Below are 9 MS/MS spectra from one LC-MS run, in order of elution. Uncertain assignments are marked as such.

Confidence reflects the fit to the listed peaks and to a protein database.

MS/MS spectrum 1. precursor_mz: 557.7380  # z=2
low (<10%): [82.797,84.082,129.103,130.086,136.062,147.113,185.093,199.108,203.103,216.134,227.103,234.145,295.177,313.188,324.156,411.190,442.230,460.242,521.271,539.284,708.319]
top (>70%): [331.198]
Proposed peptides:
  STAM(+15.99)NESSSGK (toss-up)
Neutral mass: 1113.461 Da
Peak assignments:
  147.11 y1
  708.32 y7
  129.10 y1-H2O
  130.09 y1-NH3
  84.08 immonium K-NH3

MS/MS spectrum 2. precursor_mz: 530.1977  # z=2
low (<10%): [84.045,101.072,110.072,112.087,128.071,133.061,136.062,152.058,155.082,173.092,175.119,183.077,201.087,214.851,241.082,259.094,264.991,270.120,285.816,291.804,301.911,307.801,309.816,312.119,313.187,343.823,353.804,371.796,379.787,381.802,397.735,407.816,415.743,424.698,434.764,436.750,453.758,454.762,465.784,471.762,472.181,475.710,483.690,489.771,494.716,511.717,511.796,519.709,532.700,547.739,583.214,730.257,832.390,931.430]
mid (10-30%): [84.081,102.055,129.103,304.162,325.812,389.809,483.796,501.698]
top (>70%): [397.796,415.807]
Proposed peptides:
  EAEEESDHN (very likely)
Precursor error: +1.9 ppm | Neutral mass: 1058.381 Da | Residues the ladder does not order: E1-A2, S6-D7
Peak assignments:
  133.06 y1
  270.12 y2
  472.18 y4
  730.26 y6
  201.09 b2
  583.21 y5-H2O
  183.08 b2-H2O
  312.12 b3-H2O
  102.06 a1
  173.09 a2
  84.05 immonium E-H2O
  110.07 immonium H

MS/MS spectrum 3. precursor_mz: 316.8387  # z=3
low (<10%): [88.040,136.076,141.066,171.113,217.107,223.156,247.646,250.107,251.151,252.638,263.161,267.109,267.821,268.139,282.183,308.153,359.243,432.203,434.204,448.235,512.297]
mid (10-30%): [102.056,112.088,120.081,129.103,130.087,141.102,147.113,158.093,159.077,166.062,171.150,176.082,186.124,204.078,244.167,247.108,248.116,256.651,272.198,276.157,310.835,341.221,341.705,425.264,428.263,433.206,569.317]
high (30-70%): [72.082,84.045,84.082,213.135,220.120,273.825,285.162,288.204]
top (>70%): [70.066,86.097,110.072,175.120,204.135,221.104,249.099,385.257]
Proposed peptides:
  EHLGSHIR (near certain)
Precursor error: +0.6 ppm | Neutral mass: 947.494 Da | Residues the ladder does not order: none
Peak assignments:
  175.12 y1
  288.20 y2
  425.26 y3
  213.14 y3++
  512.30 y4
  256.65 y4++
  569.32 y5
  285.16 y5++
  341.71 y6++
  273.83 y7+++
  267.11 b2
  158.09 y1-NH3
  247.65 y4-H2O++
  276.16 y5-H2O++
  249.10 b2-H2O
  102.06 a1
  310.84 parent-H2O+++
  171.11 int(LG)
  223.16 int(HL-CO)
  251.15 int(HL)
  84.05 immonium E-H2O
  86.10 immonium L/I
  110.07 immonium H
  112.09 immonium R-NH3

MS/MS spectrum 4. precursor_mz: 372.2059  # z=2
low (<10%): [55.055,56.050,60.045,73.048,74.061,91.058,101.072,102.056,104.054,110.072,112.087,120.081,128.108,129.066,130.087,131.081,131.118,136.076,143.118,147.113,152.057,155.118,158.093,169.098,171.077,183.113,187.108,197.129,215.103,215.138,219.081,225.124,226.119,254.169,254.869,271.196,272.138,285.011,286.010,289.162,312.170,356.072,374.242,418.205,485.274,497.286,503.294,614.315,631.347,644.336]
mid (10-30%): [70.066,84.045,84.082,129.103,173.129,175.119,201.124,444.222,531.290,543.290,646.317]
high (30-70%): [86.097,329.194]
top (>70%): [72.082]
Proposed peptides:
  VTVDGPR (near certain)
Precursor error: -0.1 ppm | Neutral mass: 742.397 Da | Residues the ladder does not order: G5-P6
Peak assignments:
  175.12 y1
  329.19 y3
  444.22 y4
  543.29 y5
  644.34 y6
  201.12 b2
  158.09 y1-NH3
  312.17 y3-NH3
  183.11 b2-H2O
  173.13 a2
  187.11 int(VD-CO)
  215.10 int(VD)
  70.07 immonium P
  72.08 immonium V
  74.06 immonium T
  112.09 immonium R-NH3

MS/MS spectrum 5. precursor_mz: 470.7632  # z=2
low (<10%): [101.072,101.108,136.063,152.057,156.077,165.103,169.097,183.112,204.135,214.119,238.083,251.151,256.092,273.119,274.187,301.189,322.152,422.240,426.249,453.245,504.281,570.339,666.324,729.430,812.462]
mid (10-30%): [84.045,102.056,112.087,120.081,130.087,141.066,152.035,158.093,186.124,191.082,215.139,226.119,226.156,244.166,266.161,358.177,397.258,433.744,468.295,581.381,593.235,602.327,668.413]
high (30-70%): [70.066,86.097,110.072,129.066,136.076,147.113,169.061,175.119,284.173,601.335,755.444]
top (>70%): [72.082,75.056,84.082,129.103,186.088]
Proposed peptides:
  GQSSLALHK (near certain)
Precursor error: -2.1 ppm | Neutral mass: 939.512 Da | Residues the ladder does not order: G1-Q2
Peak assignments:
  147.11 y1
  284.17 y2
  397.26 y3
  468.30 y4
  581.38 y5
  668.41 y6
  755.44 y7
  186.09 b2
  273.12 b3
  129.10 y1-H2O
  130.09 y1-NH3
  266.16 y2-H2O
  433.74 y8-NH3++
  169.06 b2-NH3
  256.09 b3-NH3
  158.09 a2
  84.05 immonium Q-NH3
  84.08 immonium K-NH3
  86.10 immonium L/I
  101.07 immonium Q
  101.11 immonium K
  110.07 immonium H

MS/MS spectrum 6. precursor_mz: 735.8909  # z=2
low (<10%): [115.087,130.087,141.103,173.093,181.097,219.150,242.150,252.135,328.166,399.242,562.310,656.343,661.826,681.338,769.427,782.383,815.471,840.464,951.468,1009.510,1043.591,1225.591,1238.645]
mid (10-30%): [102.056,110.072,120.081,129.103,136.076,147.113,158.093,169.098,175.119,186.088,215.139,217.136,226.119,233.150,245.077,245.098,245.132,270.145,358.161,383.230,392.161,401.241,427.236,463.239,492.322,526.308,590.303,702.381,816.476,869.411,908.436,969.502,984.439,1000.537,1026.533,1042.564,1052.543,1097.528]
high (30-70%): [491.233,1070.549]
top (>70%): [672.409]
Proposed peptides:
  QRLEEIAETPATI (near certain)
Precursor error: -3.6 ppm | Neutral mass: 1469.767 Da | Residues the ladder does not order: Q1-E5, P10-A11, T12-I13
Peak assignments:
  233.15 y2
  401.24 y4
  656.34 b5
  769.43 b6
  840.46 b7
  969.50 b8
  1070.55 b9
  1238.65 b11
  215.14 y2-H2O
  383.23 y4-H2O
  1052.54 b9-H2O
  661.83 b12-NH3++
  1042.56 a9
  102.06 immonium E
Further peaks fit a co-eluting peptide: FPQLDSTSFANSR [z=2] - y1 175.12, b2 245.13, y6 681.34, y7 782.38, y8 869.41, y9 984.44, y10 1097.53, y11 1225.59

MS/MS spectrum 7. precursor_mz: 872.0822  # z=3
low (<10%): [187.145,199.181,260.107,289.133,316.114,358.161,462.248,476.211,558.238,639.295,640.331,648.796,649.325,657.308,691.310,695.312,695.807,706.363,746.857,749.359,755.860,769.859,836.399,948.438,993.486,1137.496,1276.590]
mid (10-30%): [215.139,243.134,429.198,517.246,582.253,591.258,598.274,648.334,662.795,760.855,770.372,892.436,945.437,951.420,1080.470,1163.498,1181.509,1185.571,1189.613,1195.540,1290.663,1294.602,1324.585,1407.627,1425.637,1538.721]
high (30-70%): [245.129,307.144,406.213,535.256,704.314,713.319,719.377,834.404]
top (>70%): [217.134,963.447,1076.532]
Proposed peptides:
  PFPINHGETSDETLLEDAIEVC(+57.02)K (very likely)
Precursor error: -0.8 ppm | Neutral mass: 2613.225 Da | Residues the ladder does not order: P1-F2, P3-H6, G7-E8, S10-D11, C22-K23
Peak assignments:
  307.14 y2
  406.21 y3
  535.26 y4
  648.33 y5
  719.38 y6
  834.40 y7
  963.45 y8
  1076.53 y9
  1189.61 y10
  1290.66 y11
  1185.57 y21++
  245.13 b2
  706.36 b6
  892.44 b8
  993.49 b9
  1195.54 b11
  598.27 b11++
  1324.59 b12
  662.80 b12++
  1425.64 b13
  713.32 b13++
  1538.72 b14
  769.86 b14++
  948.44 b17++
  289.13 y2-H2O
  517.25 y4-H2O
  945.44 y8-H2O
  1407.63 b13-H2O
  704.31 b13-H2O++
  760.86 b14-H2O++
  217.13 a2
  187.15 int(TL-CO)
  215.14 int(TL)
  243.13 int(LE)
  260.11 int(VC(+57.02))
  316.11 int(EDA)
  358.16 int(LED)
  429.20 int(LEDA)
  462.25 int(PINH)

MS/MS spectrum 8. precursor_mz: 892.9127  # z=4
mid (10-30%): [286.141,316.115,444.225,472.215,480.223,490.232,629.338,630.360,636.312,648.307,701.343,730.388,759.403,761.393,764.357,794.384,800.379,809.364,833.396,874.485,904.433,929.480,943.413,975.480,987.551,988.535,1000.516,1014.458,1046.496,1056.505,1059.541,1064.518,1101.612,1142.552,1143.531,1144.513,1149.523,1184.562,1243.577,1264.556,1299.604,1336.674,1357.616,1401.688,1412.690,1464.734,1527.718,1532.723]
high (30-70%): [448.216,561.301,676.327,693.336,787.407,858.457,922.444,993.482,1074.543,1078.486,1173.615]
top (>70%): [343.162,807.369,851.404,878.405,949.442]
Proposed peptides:
  NDLFLSEVFHQAMVDVNEEGTEAAAGTGGVM(+15.99)TGR (very likely)
Precursor error: -0.8 ppm | Neutral mass: 3567.622 Da | Residues the ladder does not order: N1-L3, L5-A12, V14-E22, G29-V30, M31-R34
Peak assignments:
  480.22 y4
  636.31 y6
  693.34 y7
  794.38 y8
  851.40 y9
  922.44 y10
  993.48 y11
  1064.52 y12
  343.16 b3
  490.23 b4
  1401.69 b12
  701.34 b12++
  1532.72 b13
  629.34 y7-CH4SO
  730.39 y8-CH4SO
  787.41 y9-CH4SO
  833.40 y9-H2O
  904.43 y10-H2O
  929.48 y11-CH4SO
  975.48 y11-H2O
  1000.52 y12-CH4SO
  1046.50 y12-H2O
  472.22 b4-H2O
  316.12 int(EEG)

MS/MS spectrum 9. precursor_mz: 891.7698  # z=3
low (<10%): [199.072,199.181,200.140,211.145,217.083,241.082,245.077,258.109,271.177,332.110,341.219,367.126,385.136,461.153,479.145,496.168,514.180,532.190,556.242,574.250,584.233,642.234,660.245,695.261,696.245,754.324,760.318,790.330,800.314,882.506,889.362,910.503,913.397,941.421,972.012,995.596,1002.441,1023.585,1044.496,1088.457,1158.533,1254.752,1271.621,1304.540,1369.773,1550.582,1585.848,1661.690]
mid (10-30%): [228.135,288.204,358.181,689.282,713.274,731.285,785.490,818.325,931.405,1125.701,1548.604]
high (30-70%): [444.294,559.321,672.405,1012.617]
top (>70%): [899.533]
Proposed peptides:
  EEGSEQAPLM(+15.99)SEDELINIIDGVLR (near certain)
Precursor error: +0.9 ppm | Neutral mass: 2672.288 Da | Residues the ladder does not order: E1-E5, P8-L9, S11-E12, G21-V22, L23-R24
Peak assignments:
  288.20 y2
  444.29 y4
  559.32 y5
  672.41 y6
  785.49 y7
  899.53 y8
  1012.62 y9
  1125.70 y10
  1254.75 y11
  1369.77 y12
  1585.85 y14
  972.01 y17++
  532.19 b5
  660.25 b6
  731.29 b7
  941.42 b9
  1088.46 b10
  1304.54 b12
  1548.60 b14
  1661.69 b15
  271.18 y2-NH3
  882.51 y8-NH3
  995.60 y9-NH3
  241.08 b2-H2O
  385.14 b4-H2O
  514.18 b5-H2O
  642.23 b6-H2O
  713.27 b7-H2O
  199.07 int(SE-H2O)
  200.14 int(IN-CO)
  211.15 int(PL)
  217.08 int(SE)
  228.14 int(IN)
  245.08 int(ED)
  258.11 int(EQ)
  332.11 int(SED)
  341.22 int(LIN)
  358.18 int(PLM(+15.99))
  461.15 int(SEDE)
  479.15 int(M(+15.99)SED)
  689.28 int(PLM(+15.99)SED)

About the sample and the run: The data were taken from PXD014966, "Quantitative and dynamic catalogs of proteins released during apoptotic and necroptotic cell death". Species of origin: Homo sapiens. Peptides were generated by digestion with trypsin. Acquired with HCD fragmentation.